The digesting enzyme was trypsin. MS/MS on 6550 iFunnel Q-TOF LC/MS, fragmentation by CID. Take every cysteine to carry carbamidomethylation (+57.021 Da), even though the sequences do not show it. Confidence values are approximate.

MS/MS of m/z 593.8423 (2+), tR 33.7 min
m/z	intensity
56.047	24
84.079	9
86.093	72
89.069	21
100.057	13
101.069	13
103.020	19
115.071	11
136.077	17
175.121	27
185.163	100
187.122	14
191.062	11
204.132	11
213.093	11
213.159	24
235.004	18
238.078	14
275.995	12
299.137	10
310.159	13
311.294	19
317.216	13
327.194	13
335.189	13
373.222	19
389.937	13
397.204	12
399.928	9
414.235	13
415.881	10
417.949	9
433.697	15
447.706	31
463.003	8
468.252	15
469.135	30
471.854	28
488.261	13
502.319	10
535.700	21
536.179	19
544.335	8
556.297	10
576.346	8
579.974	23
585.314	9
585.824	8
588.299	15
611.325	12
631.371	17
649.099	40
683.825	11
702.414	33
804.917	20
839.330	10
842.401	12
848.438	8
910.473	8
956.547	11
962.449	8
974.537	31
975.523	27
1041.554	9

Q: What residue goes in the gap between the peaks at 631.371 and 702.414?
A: Between the peaks lies a gap of 71.043, matching alanine (A), for which the residue mass is 71.037.

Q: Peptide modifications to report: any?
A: Negative.

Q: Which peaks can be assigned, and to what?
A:
* 204.13 = y2
* 317.22 = y3
* 631.37 = y7
* 702.41 = y8
* 974.54 = y11
* 213.16 = b2
* 414.24 = b4
* 397.20 = b4-NH3
* 468.25 = b5-NH3
* 185.16 = a2
* 84.08 = K-NH3 immonium

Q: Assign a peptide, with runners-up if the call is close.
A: {"LVSNAAAGSVIGK": "confident"}

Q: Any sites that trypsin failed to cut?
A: No.

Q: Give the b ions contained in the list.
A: b2 and b4.

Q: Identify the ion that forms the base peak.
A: m/z 185.163 is assigned as a2, that is, the first 2 residues (LV), charge 1+, minus CO.

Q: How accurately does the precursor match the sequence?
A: Error in ppm: -1.4 (calculated m/z 593.8431).